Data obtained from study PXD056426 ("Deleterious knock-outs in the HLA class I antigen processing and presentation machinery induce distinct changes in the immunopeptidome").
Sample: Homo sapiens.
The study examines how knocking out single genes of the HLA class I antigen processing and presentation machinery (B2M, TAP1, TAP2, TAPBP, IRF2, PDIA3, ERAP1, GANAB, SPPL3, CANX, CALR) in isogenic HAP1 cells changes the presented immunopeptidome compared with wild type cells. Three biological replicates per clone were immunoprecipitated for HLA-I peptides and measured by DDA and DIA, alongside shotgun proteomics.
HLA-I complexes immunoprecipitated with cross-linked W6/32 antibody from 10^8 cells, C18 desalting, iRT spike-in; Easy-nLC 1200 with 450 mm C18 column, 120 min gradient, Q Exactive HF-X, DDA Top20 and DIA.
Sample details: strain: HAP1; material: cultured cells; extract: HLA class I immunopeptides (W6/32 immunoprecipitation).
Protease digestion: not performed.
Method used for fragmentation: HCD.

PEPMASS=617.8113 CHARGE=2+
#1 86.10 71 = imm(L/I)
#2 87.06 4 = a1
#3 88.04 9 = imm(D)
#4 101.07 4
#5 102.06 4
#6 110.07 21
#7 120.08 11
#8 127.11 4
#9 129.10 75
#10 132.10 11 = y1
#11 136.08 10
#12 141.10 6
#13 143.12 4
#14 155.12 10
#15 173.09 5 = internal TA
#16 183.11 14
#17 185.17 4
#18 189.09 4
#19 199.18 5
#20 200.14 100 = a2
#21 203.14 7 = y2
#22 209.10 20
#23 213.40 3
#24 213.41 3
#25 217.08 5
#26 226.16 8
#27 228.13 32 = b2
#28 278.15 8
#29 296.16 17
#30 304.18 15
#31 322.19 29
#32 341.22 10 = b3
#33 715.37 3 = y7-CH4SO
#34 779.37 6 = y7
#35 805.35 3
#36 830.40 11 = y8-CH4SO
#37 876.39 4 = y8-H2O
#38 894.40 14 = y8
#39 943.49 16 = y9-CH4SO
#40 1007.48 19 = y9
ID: NLLDDRGM[Oxidation]TAL
Confidence: confident, 99%
Other contenders: -
PTMs: oxidation on M8 | Elemental formula: C50H87N15O19S | Calculated monoisotopic mass: 1233.6023 Da | Bond coverage: 5 of 10 | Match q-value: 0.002 | Protein: Capping protein, Arp2/3 and myosin-I linker protein 2 (CARMIL2, Q6F5E8) | Residues: 285-295 | Organism: Homo sapiens | Measured neutral mass: 1233.608 Da | Residues whose order the peaks leave open: N1-L2, D5-T9